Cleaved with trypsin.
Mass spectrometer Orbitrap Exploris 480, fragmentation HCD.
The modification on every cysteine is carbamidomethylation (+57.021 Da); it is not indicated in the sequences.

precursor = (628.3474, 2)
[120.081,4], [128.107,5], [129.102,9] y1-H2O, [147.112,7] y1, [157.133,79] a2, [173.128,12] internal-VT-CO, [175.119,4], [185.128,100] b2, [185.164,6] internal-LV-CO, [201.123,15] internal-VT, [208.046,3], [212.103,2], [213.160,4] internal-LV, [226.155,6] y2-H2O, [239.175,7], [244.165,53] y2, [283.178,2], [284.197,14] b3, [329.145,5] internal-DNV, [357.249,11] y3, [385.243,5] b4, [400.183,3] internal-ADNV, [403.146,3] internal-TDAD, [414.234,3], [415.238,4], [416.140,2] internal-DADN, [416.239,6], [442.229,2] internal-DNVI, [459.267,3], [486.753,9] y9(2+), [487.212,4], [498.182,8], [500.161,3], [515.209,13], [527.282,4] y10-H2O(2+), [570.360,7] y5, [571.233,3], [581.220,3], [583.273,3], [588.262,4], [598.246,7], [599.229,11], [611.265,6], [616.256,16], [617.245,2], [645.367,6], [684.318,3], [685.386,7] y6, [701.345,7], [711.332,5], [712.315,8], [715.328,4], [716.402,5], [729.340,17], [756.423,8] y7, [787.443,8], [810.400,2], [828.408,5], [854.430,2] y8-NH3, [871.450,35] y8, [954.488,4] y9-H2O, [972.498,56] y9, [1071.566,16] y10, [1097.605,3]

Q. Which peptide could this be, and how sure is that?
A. ALVTDADNVIPK
Posterior probability: 0.99

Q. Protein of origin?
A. Stress-induced protein SAM22 (PR-10, P26987, Glycine max), residues 22 to 33; it is shared, with other genes numbering 5.

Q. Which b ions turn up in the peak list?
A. b2, b3 and b4.

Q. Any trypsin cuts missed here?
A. The peptide contains none.

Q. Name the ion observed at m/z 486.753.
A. The peak at m/z 486.753 comes from y9(2+), that is, the last 9 residues (TDADNVIPK), charge 2+.